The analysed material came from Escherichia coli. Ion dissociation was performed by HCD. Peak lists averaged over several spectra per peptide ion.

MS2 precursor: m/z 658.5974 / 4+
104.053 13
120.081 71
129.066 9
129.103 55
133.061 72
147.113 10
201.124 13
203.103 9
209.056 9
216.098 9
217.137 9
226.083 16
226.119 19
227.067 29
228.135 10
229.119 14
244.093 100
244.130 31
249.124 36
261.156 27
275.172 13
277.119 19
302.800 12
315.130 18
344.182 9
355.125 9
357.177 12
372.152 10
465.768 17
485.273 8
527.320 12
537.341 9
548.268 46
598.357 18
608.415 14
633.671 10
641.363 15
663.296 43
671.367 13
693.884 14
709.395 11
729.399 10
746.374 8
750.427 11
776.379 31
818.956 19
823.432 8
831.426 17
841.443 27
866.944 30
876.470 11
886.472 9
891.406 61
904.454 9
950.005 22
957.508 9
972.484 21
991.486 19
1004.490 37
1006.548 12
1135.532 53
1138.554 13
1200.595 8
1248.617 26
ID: FETEIIFDHINKVDLQNRPFR, good
Modifications: none
Calculated mass: 2630.3605 Da
Intensity explained: 19%
Bond coverage: 8 of 20
Protein: Thioredoxin reductase (trxB, P0A9P4)
Species: Escherichia coli
Order not shown by the fragments: F1-E2, T3-I5, N11-D14, L15-R21
Assigned peaks: y7++ 465.768; y11++ 693.884; y12++ 750.427; y13++ 818.956; y14++ 876.470; y15++ 950.005; y15+++ 633.671; y16++ 1006.548; y16+++ 671.367; b2 277.119; a2 249.124; immonium F 120.081